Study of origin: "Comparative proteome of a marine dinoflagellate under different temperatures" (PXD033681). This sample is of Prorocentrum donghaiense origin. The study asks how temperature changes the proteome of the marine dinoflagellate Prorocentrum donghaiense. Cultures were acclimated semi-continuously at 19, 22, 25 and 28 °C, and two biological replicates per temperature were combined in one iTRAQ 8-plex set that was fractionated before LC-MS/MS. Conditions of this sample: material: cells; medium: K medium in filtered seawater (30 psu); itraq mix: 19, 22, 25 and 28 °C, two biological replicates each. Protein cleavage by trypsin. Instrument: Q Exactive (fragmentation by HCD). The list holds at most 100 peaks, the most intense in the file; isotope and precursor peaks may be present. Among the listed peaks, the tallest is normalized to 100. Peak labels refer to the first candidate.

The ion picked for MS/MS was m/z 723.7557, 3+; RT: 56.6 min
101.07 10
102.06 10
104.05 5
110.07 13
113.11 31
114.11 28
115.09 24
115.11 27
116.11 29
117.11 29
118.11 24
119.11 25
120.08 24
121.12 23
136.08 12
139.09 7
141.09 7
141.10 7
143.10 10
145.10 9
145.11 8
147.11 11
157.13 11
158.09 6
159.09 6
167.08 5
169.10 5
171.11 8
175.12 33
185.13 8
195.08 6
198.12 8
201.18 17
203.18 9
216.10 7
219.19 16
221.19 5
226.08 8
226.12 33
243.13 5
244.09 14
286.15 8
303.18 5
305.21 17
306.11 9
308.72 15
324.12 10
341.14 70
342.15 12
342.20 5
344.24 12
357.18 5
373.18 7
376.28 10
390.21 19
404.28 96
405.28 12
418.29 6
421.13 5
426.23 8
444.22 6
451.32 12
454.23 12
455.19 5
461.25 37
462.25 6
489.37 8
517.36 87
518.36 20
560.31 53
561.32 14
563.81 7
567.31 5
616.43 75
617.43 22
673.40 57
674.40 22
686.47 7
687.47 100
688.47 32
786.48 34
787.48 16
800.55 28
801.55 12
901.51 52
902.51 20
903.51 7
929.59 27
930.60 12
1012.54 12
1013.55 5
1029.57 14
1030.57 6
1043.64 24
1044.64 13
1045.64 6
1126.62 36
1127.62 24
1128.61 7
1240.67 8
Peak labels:
101.07: imm. Q
102.06: imm. E
113.11: tag reporter
114.11: tag reporter
115.11: tag reporter
116.11: tag reporter
117.11: tag reporter
118.11: tag reporter
119.11: tag reporter
121.12: tag reporter
157.13: int AI-CO
158.09: y1-NH3+
171.11: int VA
175.12: y1+
185.13: int AI
198.12: int PQ-CO
216.10: int SQ
226.08: int EN-H2O
226.12: int PQ
243.13: int IE
244.09: int EN
286.15: y2-NH3+
303.18: y2+
341.14: int ENP
342.15: int ENP isotope
342.20: int DII
357.18: int IEN
373.18: y3-NH3+
376.28: a1+
390.21: y3+
404.28: b1+
405.28: b1+ isotope
444.22: y4-NH3+
454.23: int IENP
455.19: int NPQD
461.25: y4+
462.25: y4+ isotope
489.37: a2+
517.36: b2+
518.36: b2+ isotope
560.31: y5+
561.32: y5+ isotope
563.81: y10++
567.31: int PQDII
616.43: b3+
617.43: b3+ isotope
673.40: y6+
674.40: y6+ isotope
687.47: b4+
688.47: b4+ isotope
786.48: y7+
787.48: y7+ isotope
800.55: b5+
801.55: b5+ isotope
901.51: y8+
902.51: y8+ isotope
903.51: y8+ 2nd isotope
929.59: b6+
930.60: b6+ isotope
1012.54: y9-NH3+
1013.55: y9-NH3+ isotope
1029.57: y9+
1030.57: y9+ isotope
1043.64: b7+
1044.64: b7+ isotope
1126.62: y10+
1127.62: y10+ isotope
1240.67: y11+
Interpretation: [+304.2054]-VIVAIENPQDIIVASQR (prob. 99%)
Mods: an iTRAQ 8-plex tag on the N-terminus
Molecular formula: C89[13C]7H165N26[15N]O29
Calculated mass: 2168.2472 Da
Share of listed intensity explained: 83%
Bonds covered: 16 of 16
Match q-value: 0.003
Precursor neutral mass: 2168.245 Da
Order not shown by the fragments: none